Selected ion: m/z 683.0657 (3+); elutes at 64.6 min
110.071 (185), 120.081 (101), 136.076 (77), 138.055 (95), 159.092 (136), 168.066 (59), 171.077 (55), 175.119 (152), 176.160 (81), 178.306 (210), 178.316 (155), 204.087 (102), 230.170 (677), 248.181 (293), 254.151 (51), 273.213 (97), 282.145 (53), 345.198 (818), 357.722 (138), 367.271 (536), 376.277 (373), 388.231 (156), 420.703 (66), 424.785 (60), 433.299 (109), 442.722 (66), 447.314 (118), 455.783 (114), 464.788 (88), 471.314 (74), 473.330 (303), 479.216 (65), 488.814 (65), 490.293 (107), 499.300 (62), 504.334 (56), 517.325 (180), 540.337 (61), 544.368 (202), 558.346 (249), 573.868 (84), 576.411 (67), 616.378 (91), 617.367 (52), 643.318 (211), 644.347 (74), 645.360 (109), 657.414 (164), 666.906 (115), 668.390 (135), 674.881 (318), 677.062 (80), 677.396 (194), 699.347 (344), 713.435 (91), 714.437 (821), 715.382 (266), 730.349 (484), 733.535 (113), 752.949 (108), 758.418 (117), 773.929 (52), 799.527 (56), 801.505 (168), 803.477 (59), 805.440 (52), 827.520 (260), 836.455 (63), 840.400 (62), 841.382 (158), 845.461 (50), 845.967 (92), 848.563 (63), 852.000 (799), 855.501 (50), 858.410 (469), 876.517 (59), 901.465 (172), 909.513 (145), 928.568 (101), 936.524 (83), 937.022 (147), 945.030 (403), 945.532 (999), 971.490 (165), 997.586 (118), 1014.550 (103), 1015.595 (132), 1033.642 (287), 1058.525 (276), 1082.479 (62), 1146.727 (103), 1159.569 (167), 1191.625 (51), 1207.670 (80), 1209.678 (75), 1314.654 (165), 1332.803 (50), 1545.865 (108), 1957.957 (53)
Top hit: [TMT6plex]-DPTTAWLGQDK[TMT6plex]K[TMT6plex], probability 0.99
Mods: a TMT 6/10/11-plex tag on the N-terminus, a TMT 6/10/11-plex tag on K11 and a TMT 6/10/11-plex tag on K12
Calculated monoisotopic mass: 2046.1718 Da
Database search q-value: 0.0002
Observed mass: 2046.175 Da
Order not fixed by the main ion series: none
Peak labels:
345.198  b1
852.000  y11(2+)
230.170  tag ion
367.271  y2(2+)
376.277  y1
1033.642  y5
715.382  b5
677.396  parent-NH3(3+)
517.325  y5(2+)
901.465  b6
1314.654  b10
159.092  Imm-W
666.906  y7(2+)
733.535  y2
752.949  y9(2+)
1014.550  b7
1146.727  y6
573.868  y6(2+)
677.062  parent-H2O(3+)
644.347  b4
488.814  y4(2+)
848.563  y3
836.455  b11(2+)
424.785  y3(2+)
803.477  y10(2+)
1332.803  y7

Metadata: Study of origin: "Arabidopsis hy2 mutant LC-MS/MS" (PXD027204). In terms of species, the sample is from Arabidopsis thaliana. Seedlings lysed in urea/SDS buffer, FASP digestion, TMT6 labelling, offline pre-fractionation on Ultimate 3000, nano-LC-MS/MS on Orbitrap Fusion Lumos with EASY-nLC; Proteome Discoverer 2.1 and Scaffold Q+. Sample details: strain: Col-4; material: seedlings; genotype: wild type; medium: half-strength Murashige and Skoog, 1% sucrose, agar; fraction: 5. The digesting enzyme was trypsin. Recorded with HCD fragmentation (instrument: Orbitrap Fusion Lumos).